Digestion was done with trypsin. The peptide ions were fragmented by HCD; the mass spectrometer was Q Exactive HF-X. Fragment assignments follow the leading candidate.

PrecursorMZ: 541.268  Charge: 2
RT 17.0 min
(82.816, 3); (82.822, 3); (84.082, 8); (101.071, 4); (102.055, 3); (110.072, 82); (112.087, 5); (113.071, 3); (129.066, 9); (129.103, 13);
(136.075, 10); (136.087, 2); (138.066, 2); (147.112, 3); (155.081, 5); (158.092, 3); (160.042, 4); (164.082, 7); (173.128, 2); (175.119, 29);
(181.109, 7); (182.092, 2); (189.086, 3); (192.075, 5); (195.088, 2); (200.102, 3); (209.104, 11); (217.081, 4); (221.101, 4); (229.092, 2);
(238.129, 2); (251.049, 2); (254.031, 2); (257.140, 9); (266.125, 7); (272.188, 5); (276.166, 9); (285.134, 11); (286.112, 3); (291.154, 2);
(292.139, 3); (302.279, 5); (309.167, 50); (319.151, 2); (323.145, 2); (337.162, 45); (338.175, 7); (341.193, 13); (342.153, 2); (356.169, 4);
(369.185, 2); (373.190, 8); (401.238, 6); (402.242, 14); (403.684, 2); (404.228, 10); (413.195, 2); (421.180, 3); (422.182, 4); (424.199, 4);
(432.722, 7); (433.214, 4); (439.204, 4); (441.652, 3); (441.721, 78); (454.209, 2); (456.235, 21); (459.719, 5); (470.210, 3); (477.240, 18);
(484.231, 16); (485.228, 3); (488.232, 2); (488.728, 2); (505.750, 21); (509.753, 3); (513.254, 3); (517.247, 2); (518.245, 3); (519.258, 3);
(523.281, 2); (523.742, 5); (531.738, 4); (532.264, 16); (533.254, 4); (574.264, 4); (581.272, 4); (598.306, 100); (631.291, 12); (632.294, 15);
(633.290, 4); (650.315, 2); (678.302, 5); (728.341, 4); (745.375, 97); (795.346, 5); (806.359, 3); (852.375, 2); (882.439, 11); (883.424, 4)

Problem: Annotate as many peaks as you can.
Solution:
y1 +R 175.119
y2 +T 276.166
y3 +Q 404.228
y5 +GH 598.306
y6 +F 745.375
y6++ 373.190
y7 +H 882.439
y7++ 441.721
y8++ +A 477.240
y9++ +G 505.750
b2 +AG 129.066
b3 +A 200.102
b4 +H 337.162
b5 +F 484.231
b8++ +GHQ 403.684
b9++ +T 454.209
y1-NH3 158.092
y6-NH3 728.341
b3-H2O 182.092
b4-H2O 319.151
a2 101.071
a4 309.167
a5 456.235
prec-H2O++ 532.264
int(AH-CO) 181.109
int(GH) 195.088
int(AH) 209.104
int(HQ-CO) 238.129
int(HF-CO) 257.140
int(HQ) 266.125
int(HF) 285.134
int(GHQ) 323.145
int(AHF) 356.169
int(GAHF) 413.195
immonium H 110.072
immonium R-NH3 112.087

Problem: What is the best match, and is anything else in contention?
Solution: AGAHFGHQTR - 0.99

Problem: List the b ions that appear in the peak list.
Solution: b2, b3, b4, b5, b8 and b9.

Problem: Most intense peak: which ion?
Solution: The ion y5 gives the peak at m/z 598.306; it corresponds to the last 5 residues (GHQTR), charge 1+.

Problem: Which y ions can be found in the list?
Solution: y1, y2, y3, y5, y6, y7, y8 and y9.

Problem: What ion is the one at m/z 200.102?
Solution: The peak at m/z 200.102 is the ion b3, which here means the first 3 residues (AGA), charge 1+.